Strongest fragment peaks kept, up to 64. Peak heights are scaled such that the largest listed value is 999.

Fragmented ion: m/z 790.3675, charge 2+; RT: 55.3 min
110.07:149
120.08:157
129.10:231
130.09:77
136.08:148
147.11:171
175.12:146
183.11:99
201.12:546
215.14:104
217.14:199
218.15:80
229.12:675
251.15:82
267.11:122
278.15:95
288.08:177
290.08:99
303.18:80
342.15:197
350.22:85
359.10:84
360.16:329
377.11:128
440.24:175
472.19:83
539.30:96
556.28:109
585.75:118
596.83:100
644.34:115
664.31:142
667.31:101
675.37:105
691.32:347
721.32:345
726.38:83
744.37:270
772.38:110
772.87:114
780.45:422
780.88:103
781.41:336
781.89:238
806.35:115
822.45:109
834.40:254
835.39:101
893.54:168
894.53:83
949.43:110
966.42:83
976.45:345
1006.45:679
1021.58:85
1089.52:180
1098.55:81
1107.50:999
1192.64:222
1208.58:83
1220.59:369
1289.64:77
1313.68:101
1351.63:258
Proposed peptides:
* EVMLTGDLGGMEEAK (prob. 0.90)
Mods: none
Monoisotopic mass: 1578.7269 Da
Matched intensity: 46%
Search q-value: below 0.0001
Taxon: Mus musculus
Observed mass: 1578.720 Da
Residues the ladder does not order: E1-V2, G9-E13
Fragment ions:
110.07:149 (unknown)
120.08:157 (unknown)
129.10:231 (y1-H2O)
130.09:77 (y1-NH3)
136.08:148 (unknown)
147.11:171 (y1)
175.12:146 (unknown)
183.11:99 (unknown)
201.12:546 (a2)
215.14:104 (LT internal)
217.14:199 (unknown)
218.15:80 (y2)
229.12:675 (b2)
251.15:82 (unknown)
267.11:122 (unknown)
278.15:95 (unknown)
288.08:177 (unknown)
290.08:99 (unknown)
303.18:80 (unknown)
342.15:197 (b3-H2O)
350.22:85 (unknown)
359.10:84 (unknown)
360.16:329 (b3)
377.11:128 (unknown)
440.24:175 (unknown)
472.19:83 (unknown)
539.30:96 (unknown)
556.28:109 (b5-H2O)
585.75:118 (unknown)
596.83:100 (unknown)
644.34:115 (unknown)
664.31:142 (unknown)
667.31:101 (y13-H2O^2+)
675.37:105 (unknown)
691.32:347 (unknown)
721.32:345 (y7)
726.38:83 (unknown)
744.37:270 (unknown)
772.38:110 (unknown)
772.87:114 (unknown)
780.45:422 (unknown)
780.88:103 (unknown)
781.41:336 (unknown)
781.89:238 (unknown)
806.35:115 (unknown)
822.45:109 (unknown)
834.40:254 (y8)
835.39:101 (unknown)
893.54:168 (unknown)
894.53:83 (unknown)
949.43:110 (y9)
966.42:83 (unknown)
976.45:345 (unknown)
1006.45:679 (y10)
1021.58:85 (unknown)
1089.52:180 (unknown)
1098.55:81 (unknown)
1107.50:999 (y11)
1192.64:222 (unknown)
1208.58:83 (unknown)
1220.59:369 (y12)
1289.64:77 (unknown)
1313.68:101 (unknown)
1351.63:258 (y13)

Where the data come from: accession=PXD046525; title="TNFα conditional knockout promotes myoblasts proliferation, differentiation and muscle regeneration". Sample from Mus musculus. Sample conditions: material: primary myoblasts; genotype: floxed control (Tnf flox); time: 2 days differentiation; extract: nuclear protein fraction. Cleavage enzyme: trypsin. Acquired on Orbitrap Exploris 480 with HCD.